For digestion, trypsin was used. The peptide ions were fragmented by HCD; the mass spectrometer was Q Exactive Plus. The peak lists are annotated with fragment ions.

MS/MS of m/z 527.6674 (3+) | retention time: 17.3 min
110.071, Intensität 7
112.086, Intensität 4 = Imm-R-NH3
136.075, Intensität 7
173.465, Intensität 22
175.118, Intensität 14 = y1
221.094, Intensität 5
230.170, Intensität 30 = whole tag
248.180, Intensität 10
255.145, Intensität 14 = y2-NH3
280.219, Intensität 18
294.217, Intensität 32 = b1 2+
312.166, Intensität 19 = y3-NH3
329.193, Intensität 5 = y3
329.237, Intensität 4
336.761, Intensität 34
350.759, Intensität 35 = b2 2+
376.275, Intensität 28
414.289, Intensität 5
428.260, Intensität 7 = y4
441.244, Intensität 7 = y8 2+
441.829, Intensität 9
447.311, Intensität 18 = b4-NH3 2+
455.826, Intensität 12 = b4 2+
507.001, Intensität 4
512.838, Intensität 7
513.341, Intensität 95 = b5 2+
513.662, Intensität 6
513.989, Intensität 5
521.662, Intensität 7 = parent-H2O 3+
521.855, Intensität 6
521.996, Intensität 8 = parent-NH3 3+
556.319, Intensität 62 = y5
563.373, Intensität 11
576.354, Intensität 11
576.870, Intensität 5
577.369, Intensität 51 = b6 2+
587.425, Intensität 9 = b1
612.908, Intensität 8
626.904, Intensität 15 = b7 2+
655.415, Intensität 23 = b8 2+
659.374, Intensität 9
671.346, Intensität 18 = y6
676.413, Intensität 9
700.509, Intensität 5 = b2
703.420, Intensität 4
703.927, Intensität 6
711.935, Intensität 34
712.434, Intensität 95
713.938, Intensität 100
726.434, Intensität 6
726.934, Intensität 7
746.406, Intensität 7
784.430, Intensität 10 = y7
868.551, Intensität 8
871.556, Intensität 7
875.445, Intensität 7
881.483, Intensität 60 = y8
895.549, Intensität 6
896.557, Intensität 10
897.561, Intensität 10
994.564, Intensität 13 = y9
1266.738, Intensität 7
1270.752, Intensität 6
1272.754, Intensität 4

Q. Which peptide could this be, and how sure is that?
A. (+229.16)-K(+229.16)LPLDQVGPR (0.99)